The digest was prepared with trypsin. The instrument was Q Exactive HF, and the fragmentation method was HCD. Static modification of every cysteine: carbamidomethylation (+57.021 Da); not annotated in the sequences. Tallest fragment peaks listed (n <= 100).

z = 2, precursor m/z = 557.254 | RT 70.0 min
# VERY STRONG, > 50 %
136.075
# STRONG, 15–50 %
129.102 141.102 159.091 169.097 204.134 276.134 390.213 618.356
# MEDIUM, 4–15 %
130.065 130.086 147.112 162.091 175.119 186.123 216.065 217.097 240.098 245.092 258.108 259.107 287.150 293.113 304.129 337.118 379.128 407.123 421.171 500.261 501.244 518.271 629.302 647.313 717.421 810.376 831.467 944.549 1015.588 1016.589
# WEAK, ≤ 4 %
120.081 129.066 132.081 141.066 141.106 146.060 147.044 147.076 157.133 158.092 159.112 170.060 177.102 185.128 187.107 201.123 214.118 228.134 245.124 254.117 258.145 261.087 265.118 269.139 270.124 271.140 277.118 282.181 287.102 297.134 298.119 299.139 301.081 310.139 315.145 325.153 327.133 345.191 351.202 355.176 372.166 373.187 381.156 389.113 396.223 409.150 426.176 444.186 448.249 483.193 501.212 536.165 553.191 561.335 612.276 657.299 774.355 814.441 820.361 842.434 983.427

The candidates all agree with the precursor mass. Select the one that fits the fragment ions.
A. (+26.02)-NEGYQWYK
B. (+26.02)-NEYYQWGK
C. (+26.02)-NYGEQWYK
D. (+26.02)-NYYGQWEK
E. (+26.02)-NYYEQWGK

The answer is E, (+26.02)-NYYEQWGK. Matched b and y ions stand at 3 for A, 5 for B, 4 for C, 5 for D and 8 for E.

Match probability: 90%
Peak annotations:
- immonium Y, 136.075
- y3, 390.213
- a2, 276.134
- y2, 204.134
- y1-H2O, 129.102
- immonium W, 159.091
- y5, 647.313
- y4-NH3, 501.244
- y1, 147.112
- y1-NH3, 130.086
- int. YEQ, 421.171
- int. EQ, 258.108
- y2-H2O, 186.123
- y5-H2O, 629.302
- int. YE, 293.113
- y6, 810.376
- b2, 304.129
- y4-H2O, 500.261
- int. EQ-H2O, 240.098
- y4, 518.271
- int. QW-CO, 287.150
- b2-NH3, 287.102
- y2-NH3, 187.107
- int. YE-CO, 265.118
- int. YY-CO, 299.139
- int. QWG, 372.166
- int. QW, 315.145
- b1, 141.066
- y3-NH3, 373.187
- int. EQWG, 501.212
- int. YY, 327.133
- int. EQW, 444.186
- int. EQW-H2O, 426.176